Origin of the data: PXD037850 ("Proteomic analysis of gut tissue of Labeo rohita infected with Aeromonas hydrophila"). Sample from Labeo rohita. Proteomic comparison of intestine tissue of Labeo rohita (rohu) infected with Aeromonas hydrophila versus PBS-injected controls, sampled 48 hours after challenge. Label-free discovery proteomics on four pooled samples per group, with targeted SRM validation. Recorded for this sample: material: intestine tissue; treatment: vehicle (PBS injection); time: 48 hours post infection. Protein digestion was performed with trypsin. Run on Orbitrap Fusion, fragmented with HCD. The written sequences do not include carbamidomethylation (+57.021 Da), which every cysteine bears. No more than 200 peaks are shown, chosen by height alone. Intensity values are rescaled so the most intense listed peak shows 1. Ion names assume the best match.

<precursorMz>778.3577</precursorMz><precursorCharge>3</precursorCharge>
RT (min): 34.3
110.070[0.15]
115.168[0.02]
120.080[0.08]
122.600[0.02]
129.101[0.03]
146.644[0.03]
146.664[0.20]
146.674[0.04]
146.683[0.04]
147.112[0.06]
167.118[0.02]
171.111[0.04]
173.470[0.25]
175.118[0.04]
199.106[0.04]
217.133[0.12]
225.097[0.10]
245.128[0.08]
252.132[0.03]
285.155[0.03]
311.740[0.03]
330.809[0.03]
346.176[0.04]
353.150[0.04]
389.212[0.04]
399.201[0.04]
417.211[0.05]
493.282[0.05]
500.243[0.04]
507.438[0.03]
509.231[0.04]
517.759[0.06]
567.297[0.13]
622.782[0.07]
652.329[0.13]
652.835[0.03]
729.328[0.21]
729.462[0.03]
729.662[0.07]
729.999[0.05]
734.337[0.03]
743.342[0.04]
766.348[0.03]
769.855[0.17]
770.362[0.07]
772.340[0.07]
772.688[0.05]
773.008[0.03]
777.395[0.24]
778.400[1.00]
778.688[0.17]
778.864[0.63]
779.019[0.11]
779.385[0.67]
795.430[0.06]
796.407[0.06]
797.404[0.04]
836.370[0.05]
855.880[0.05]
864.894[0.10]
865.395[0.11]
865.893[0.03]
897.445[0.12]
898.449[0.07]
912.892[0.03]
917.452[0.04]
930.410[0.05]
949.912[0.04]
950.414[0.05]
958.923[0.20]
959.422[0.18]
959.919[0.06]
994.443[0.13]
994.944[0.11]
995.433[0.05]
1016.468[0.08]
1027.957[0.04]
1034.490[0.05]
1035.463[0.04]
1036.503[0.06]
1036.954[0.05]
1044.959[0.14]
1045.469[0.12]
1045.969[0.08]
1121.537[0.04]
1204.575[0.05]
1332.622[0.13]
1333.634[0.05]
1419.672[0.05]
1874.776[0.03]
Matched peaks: 729.328: y23(3+); 958.923: y20(2+); 959.422: y20(2+)+i; 110.070: imm. H; 1044.959: y22(2+); 994.443: y21(2+); 897.445: y9; 217.133: a2; 1045.469: y22(2+)+i; 994.944: y21(2+)+i; 865.395: y18(2+)+i; 864.894: y18(2+); 245.128: b2; 1045.969: y22(2+)+2i; 120.080: imm. F; 898.449: y9+i; 729.662: y23(3+)+i; 959.919: y20(2+)+2i; 796.407: y8; 147.112: y1; 517.759: y10(2+); 855.880: y18-H2O(2+); 729.999: y23(3+)+2i; 930.410: y19(2+); 417.211: b4; 1204.575: y12-H2O; 950.414: y20-H2O(2+)+i; 949.912: y20-H2O(2+); 1121.537: y11; 399.201: b4-H2O; 797.404: y8+i; 346.176: b3; 865.893: y18(2+)+2i; 129.101: y1-H2O
Candidate: FPTAGMGSTSSSTSHTSSSTSTVK
Confidence in the match: probable
PTMs: none
Mass error: +1.0 ppm
Explained intensity: 33%
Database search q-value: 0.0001
Protein: Fibrinogen alpha chain (H4Q32_005523, A0ABQ8N0W6)
Order not fixed by the main ion series: G7-T13, S17-V23